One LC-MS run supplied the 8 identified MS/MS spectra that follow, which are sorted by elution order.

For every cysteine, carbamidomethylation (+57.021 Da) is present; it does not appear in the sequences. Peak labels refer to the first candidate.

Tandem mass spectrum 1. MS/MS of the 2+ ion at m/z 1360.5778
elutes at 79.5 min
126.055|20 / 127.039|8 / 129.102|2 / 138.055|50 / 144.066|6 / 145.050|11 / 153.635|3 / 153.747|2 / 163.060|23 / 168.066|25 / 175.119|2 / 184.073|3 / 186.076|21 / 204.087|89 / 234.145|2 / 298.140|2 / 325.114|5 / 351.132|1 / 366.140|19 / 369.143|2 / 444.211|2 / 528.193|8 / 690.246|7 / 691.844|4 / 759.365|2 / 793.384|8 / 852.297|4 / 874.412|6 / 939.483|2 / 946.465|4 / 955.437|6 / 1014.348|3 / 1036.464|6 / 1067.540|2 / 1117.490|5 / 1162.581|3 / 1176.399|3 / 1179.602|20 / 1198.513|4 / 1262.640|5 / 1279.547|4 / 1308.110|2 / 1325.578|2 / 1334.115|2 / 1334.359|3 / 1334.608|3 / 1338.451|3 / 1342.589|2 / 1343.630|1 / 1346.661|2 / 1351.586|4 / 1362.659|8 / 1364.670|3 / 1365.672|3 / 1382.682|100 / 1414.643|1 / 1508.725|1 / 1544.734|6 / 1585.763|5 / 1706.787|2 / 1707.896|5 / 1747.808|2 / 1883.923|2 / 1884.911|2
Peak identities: y2 (234.145) | b4 (444.211) | b8 (946.465) | y1-18 (129.102) | b3-18 (298.140) | oxonium HexNAc fragment (138.055) | oxonium HexNAc fragment (144.066) | oxonium HexNAc-2H2O (168.066) | oxonium HexNAc-H2O (186.076) | oxonium HexNAc (204.087) | oxonium HexHexNAc (366.140) | oxonium Hex2HexNAc (528.193) | Y1^2+ (691.844) | Y2^2+ (793.384) | Y3^2+ (874.412) | Y4^2+ (955.437) | Y5^2+ (1036.464) | Y0 (1179.602) | Y1 (1382.682) | Y2 (1585.763) | Y3 (1747.808)
ID: DSIQFQNLSK with an N-glycan of about 1541 Da, composition not settled, probability 90%

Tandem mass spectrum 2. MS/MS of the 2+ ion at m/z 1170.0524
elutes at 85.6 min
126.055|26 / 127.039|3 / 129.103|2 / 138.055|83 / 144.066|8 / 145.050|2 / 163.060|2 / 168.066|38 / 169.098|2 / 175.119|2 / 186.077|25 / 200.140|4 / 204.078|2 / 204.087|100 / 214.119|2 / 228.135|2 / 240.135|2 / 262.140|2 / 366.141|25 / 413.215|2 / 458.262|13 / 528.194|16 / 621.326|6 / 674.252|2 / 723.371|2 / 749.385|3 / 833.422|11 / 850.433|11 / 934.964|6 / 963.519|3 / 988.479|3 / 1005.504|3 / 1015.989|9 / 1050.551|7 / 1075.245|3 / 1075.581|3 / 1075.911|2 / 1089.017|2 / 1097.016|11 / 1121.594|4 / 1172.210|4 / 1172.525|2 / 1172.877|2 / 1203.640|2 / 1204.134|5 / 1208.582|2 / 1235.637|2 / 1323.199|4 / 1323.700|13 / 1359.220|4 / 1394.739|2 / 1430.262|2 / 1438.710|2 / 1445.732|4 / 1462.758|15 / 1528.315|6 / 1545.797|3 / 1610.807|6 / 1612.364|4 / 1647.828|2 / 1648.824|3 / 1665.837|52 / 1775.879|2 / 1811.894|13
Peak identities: y2 (262.140) | y4 (458.262) | y5 (621.326) | y6 (749.385) | y7 (850.433) | y8 (963.519) | y9 (1050.551) | y10 (1121.594) | y11 (1235.637) | b2 (228.135) | b4 (413.215) | b9 (1005.504) | y1-18 (129.103) | b9-17 (988.479) | a2 (200.140) | oxonium HexNAc fragment (138.055) | oxonium HexNAc fragment (144.066) | oxonium HexNAc-2H2O (168.066) | oxonium HexNAc-H2O (186.077) | oxonium HexNAc (204.087) | oxonium HexHexNAc (366.141) | oxonium Hex2HexNAc (528.194) | Y1^2+ (833.422) | Y2^2+ (934.964) | Y3^2+ (1015.989) | Y4^2+ (1097.016) | Y0 (1462.758) | Y1 (1665.837) | Y1+Fuc (1811.894)
ID: NLNASITQYPVDK plus an N-glycan near 876 Da; its composition is open, probability 90%

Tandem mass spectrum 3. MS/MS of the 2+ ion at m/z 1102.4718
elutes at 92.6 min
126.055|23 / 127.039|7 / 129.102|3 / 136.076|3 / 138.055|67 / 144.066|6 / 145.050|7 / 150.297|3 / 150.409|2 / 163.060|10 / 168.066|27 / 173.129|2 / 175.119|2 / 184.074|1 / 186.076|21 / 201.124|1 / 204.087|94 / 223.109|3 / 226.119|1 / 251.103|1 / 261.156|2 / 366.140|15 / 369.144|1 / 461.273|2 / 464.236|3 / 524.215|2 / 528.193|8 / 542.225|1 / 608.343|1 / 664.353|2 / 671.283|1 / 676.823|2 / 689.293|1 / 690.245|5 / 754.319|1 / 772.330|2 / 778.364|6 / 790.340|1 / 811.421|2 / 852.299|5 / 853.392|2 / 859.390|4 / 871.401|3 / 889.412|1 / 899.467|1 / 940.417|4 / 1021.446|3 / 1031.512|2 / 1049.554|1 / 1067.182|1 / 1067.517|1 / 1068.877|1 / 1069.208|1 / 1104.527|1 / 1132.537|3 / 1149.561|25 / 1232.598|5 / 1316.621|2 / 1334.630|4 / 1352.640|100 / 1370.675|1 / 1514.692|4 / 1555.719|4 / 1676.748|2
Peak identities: y2 (261.156) | y4 (461.273) | y5 (608.343) | y8 (899.467) | b2 (251.103) | b5 (542.225) | b6 (689.293) | b7 (790.340) | b8 (889.412) | y1-18 (129.102) | b5-18 (524.215) | b6-18 (671.283) | b7-18 (772.330) | b8-18 (871.401) | a2 (223.109) | oxonium HexNAc fragment (138.055) | oxonium HexNAc fragment (144.066) | oxonium HexNAc-2H2O (168.066) | oxonium HexNAc-H2O (186.076) | oxonium HexNAc (204.087) | oxonium HexHexNAc (366.140) | oxonium Hex2HexNAc (528.193) | Y1^2+ (676.823) | Y2^2+ (778.364) | Y3^2+ (859.390) | Y4^2+ (940.417) | Y5^2+ (1021.446) | Y0 (1149.561) | Y1 (1352.640) | Y2 (1555.719) | internal TV-28 (173.129) | internal TV (201.124) | imm Y (136.076)
ID: SYAGYFTVN[Glycan:HexNAc2Hex4]K, probability 90%
Taxon: Bombyx mori

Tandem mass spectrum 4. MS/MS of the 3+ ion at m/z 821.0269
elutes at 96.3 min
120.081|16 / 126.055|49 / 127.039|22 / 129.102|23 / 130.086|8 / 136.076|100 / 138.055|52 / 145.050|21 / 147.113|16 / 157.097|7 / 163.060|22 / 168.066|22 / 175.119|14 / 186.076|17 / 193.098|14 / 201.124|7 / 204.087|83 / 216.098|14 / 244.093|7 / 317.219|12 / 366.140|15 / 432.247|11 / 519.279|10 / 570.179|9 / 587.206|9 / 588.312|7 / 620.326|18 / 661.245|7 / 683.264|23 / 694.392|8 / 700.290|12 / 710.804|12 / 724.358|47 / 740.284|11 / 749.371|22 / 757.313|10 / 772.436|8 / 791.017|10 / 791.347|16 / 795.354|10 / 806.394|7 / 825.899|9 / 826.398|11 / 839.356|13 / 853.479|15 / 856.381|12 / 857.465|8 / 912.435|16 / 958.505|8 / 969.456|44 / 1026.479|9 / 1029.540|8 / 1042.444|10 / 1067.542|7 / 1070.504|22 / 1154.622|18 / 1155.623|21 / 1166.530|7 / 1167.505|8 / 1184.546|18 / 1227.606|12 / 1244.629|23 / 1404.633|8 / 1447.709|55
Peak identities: y1 (175.119) | y6 (694.392) | y7 (857.465) | y8 (958.505) | y9 (1029.540) | b2 (216.098) | oxonium HexNAc fragment (138.055) | oxonium HexNAc-2H2O (168.066) | oxonium HexNAc-H2O (186.076) | oxonium HexNAc (204.087) | oxonium HexHexNAc (366.140) | Y1^2+ (724.358) | Y2^2+ (825.899) | Y0 (1244.629) | Y1 (1447.709) | imm F (120.081) | imm Y (136.076) | Y2^2+ 13C (826.398)
ID: TN[Glycan:HexNAc2Hex5]ATYSALTFR, probability 90%

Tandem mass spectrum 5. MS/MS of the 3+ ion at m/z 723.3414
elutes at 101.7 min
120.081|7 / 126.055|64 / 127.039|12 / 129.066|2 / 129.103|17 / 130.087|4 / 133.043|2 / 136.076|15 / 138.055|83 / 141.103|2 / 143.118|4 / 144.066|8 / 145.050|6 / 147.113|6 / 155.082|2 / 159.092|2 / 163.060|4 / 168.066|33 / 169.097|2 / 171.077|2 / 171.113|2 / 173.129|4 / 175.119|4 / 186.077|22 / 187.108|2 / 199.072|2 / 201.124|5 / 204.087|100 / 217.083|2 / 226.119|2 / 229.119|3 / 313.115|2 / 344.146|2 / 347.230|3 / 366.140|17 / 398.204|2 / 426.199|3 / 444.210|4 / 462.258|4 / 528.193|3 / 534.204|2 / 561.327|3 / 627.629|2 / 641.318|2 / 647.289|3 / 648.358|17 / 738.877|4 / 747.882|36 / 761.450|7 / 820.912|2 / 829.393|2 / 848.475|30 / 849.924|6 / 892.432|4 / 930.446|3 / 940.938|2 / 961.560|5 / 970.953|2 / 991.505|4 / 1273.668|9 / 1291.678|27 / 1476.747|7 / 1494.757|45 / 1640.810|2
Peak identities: y1 (147.113) | y3 (347.230) | y4 (462.258) | y5 (561.327) | y6 (648.358) | y7 (761.450) | y8 (848.475) | y9 (961.560) | b2 (217.083) | b4 (444.210) | y1-18 (129.103) | y1-17 (130.087) | b2-18 (199.072) | b3-18 (313.115) | b4-18 (426.199) | oxonium HexNAc fragment (138.055) | oxonium HexNAc fragment (144.066) | oxonium HexNAc-2H2O (168.066) | oxonium HexNAc-H2O (186.077) | oxonium HexNAc (204.087) | oxonium HexHexNAc (366.140) | oxonium Hex2HexNAc (528.193) | Y1^2+ (747.882) | Y1+Fuc^2+ (820.912) | Y3^2+ (930.446) | Y0 (1291.678) | Y1 (1494.757) | Y1+Fuc (1640.810) | internal SV-18 (169.097) | internal IS-28 (173.129) | internal SV (187.108) | internal IS (201.124)
ID: ESN[Glycan:HexNAc2Hex2Fuc1]ISISVDSLK, probability 90%

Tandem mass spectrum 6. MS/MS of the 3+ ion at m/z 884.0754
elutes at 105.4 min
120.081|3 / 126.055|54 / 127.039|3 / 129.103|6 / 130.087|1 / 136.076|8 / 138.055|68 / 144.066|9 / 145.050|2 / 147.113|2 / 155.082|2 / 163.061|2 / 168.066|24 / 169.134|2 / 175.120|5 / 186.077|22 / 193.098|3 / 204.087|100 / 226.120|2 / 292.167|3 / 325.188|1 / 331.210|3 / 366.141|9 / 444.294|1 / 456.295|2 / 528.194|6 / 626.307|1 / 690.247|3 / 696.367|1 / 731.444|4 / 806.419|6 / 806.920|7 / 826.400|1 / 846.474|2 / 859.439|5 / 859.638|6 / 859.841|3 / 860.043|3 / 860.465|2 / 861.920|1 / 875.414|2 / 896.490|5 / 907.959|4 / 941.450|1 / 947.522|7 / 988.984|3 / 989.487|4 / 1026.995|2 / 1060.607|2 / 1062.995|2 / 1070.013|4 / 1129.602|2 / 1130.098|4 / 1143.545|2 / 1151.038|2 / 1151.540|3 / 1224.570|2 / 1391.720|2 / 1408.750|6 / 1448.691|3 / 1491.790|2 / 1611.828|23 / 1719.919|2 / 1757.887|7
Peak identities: y1 (175.120) | y3 (331.210) | y4 (444.294) | y7 (731.444) | y8 (846.474) | y9 (947.522) | y10 (1060.607) | oxonium HexNAc fragment (138.055) | oxonium HexNAc fragment (144.066) | oxonium HexNAc-2H2O (168.066) | oxonium HexNAc-H2O (186.077) | oxonium HexNAc (204.087) | oxonium HexHexNAc (366.141) | oxonium Hex2HexNAc (528.194) | Y1^2+ (806.419) | Y2^2+ (907.959) | Y3^2+ (988.984) | Y4^2+ (1070.013) | Y5^2+ (1151.038) | Y0 (1408.750) | Y1 (1611.828) | Y1+Fuc (1757.887) | imm Y (136.076) | Y1^2+ 13C (806.920) | Y3^2+ 13C (989.487) | Y5^2+ 13C (1151.540)
ID: YAN[Glycan:HexNAc3Hex3Fuc1]ITDSSIIGVR, probability 90%

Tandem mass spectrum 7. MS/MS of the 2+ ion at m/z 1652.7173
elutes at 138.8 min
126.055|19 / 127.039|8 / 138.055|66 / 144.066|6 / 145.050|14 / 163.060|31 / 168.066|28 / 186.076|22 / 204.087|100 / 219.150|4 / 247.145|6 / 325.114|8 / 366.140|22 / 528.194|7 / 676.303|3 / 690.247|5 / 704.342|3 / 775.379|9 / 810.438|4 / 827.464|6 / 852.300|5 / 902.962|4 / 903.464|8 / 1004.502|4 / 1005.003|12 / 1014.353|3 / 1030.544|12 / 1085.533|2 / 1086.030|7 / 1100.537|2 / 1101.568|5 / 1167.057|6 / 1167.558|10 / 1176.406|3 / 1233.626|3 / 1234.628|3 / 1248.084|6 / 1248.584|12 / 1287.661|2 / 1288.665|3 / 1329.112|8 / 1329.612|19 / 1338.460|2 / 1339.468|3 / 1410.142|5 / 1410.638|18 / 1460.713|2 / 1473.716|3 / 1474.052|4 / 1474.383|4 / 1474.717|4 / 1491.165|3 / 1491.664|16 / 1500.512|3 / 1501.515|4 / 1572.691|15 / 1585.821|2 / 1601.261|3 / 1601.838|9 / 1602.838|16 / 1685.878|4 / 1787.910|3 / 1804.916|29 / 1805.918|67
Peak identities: y7 (827.464) | b2 (247.145) | b6 (704.342) | b7 (775.379) | b10 (1100.537) | y7-17 (810.438) | a2 (219.150) | oxonium HexNAc fragment (138.055) | oxonium HexNAc fragment (144.066) | oxonium HexNAc-2H2O (168.066) | oxonium HexNAc-H2O (186.076) | oxonium HexNAc (204.087) | oxonium HexHexNAc (366.140) | oxonium Hex2HexNAc (528.194) | Y1^2+ (902.962) | Y2^2+ (1004.502) | Y3^2+ (1085.533) | Y0 (1601.838) | Y1 (1804.916) | Y0 13C (1602.838)
ID: VFVGDWAPEVLQN[Glycan:HexNAc2Hex8]K, probability 90%

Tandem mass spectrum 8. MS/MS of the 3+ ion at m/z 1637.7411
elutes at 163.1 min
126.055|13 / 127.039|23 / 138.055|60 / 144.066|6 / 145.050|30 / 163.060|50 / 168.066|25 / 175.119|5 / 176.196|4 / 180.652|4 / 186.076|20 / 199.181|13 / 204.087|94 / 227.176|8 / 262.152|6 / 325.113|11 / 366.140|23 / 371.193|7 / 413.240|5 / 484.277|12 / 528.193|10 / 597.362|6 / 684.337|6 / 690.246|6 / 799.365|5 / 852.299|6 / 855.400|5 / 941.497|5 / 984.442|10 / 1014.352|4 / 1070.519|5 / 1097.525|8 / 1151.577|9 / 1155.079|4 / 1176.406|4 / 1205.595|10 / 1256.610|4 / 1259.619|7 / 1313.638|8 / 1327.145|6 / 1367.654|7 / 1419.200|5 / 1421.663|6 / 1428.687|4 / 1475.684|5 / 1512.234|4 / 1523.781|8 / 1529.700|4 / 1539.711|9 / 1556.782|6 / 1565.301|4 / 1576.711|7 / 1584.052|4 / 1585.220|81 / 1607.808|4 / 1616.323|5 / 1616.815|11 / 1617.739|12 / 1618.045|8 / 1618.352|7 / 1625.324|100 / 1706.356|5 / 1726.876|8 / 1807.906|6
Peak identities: y1 (175.119) | y2 (262.152) | b2 (227.176) | b4 (413.240) | b5 (484.277) | b6 (597.362) | b9 (941.497) | a2 (199.181) | oxonium HexNAc fragment (138.055) | oxonium HexNAc fragment (144.066) | oxonium HexNAc-2H2O (168.066) | oxonium HexNAc-H2O (186.076) | oxonium HexNAc (204.087) | oxonium HexHexNAc (366.140) | oxonium Hex2HexNAc (528.193) | Y2^3+ (1151.577) | Y3^3+ (1205.595) | Y4^3+ (1259.619) | Y5^3+ (1313.638) | Y0^2+ (1523.781) | Y1^2+ (1625.324) | internal IADA (371.193)
ID: LIADAITENPQNYHIYEGLSTLTN[Glycan:HexNAc2Hex9]ISR, probability 90%

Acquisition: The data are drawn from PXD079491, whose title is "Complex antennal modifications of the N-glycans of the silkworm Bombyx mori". Species sampled: Bombyx mori. The study characterises the N-glycome and N-glycoproteome of the silkworm Bombyx mori larvae and pupae, including virus-susceptible and virus-resistant strains, and finds glucuronylated and phosphorylcholine-modified glycans. The deposited run is a HILIC-enriched tryptic glycopeptide sample used to identify which proteins carry these glycans. Silkworm proteins, HILIC-enriched and trypsin-digested in solution (or gel bands in-gel digested), run on an Ultimate 3000 nano-HPLC with PepMap precolumn and a Q Exactive HF by LC-MS/MS. Sample details: extract: HILIC glycopeptide enrichment, trypsin in-solution digest. The peptides result from digestion with trypsin. Fragment spectra were generated by HCD and measured on Q Exactive HF.